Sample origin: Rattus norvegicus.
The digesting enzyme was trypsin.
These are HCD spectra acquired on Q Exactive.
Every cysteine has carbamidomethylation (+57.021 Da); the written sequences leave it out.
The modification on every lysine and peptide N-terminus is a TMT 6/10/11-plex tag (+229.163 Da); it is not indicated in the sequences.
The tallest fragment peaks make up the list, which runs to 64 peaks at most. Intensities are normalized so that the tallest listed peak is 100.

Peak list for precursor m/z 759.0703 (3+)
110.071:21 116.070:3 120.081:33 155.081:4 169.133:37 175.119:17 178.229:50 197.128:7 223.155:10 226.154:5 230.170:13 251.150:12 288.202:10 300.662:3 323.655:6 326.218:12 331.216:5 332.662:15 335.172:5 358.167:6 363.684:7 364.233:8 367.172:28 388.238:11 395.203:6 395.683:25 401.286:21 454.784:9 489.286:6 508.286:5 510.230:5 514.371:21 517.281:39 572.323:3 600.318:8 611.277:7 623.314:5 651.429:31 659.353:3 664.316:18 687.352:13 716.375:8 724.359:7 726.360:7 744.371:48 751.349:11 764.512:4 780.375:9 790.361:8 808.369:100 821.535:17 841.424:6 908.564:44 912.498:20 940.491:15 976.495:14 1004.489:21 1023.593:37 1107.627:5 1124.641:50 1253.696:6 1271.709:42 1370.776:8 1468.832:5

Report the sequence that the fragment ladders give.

The precursor ion (m/z 759.0703, charge 3+) has a neutral mass of 2274.189 Da.

y ladder from the C-terminus, baseline water + proton = 19.018:
y1 175.119: +156.101 = R
y2 288.202: +113.083 = L/I
y3 401.286: +113.084 = L/I
y4 514.371: +113.085 = L/I
y5 651.429: +137.058 = H
y6 764.512: +113.083 = L/I
y7 821.535: +57.023 = G
y8 908.564: +87.029 = S
y9 1023.593: +115.029 = D
y10 1124.641: +101.048 = T
y11 1271.709: +147.068 = F
y12 1370.776: +99.067 = V
Going from the last y ion to the whole peptide (MH+): 904.42 = an unassigned stretch

b series read N-terminus first; origin at a proton (1.007):
b1 331.216: +330.209 = T with the terminal +229.16
b2 388.238: +57.022 = G
b3 517.281: +129.043 = E
b4 664.316: +147.035 = M(+15.99)
b5 751.349: +87.033 = S
b6 808.369: +57.020 = G
b8 1004.489: +196.120 = a gap that fits P + V (order open)

Across the two ladders, b 808.369 to the complement of y 1370.776: 97.06 = P

The matching peptide is TGEM(ox)SGPVFTDSGIHIILR; 2274.188 Da is its calculated mass. These steps cannot tell L from I.

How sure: 0.99
Peak annotations:
m/z 110.071: immonium H
m/z 120.081: immonium F
m/z 155.081: internal GP
m/z 169.133: internal PV-CO
m/z 175.119: y1
m/z 197.128: internal PV
m/z 223.155: internal IH-CO
m/z 230.170: intact tag
m/z 251.150: internal IH
m/z 288.202: y2
m/z 326.218: y5++
m/z 331.216: b1
m/z 364.233: internal IHI
m/z 388.238: b2
m/z 395.203: internal SGIH
m/z 401.286: y3
m/z 454.784: y8++
m/z 489.286: a3
m/z 514.371: y4
m/z 517.281: b3
m/z 600.318: b4-CH4SO
m/z 651.429: y5
m/z 664.316: b4
m/z 687.352: b5-CH4SO
m/z 744.371: b6-CH4SO
m/z 751.349: b5
m/z 764.512: y6
m/z 780.375: a6
m/z 790.361: b6-H2O
m/z 808.369: b6
m/z 821.535: y7
m/z 841.424: b7-CH4SO
m/z 908.564: y8
m/z 940.491: b8-CH4SO
m/z 976.495: a8
m/z 1004.489: b8
m/z 1023.593: y9
m/z 1124.641: y10
m/z 1253.696: y11-H2O
m/z 1271.709: y11
m/z 1370.776: y12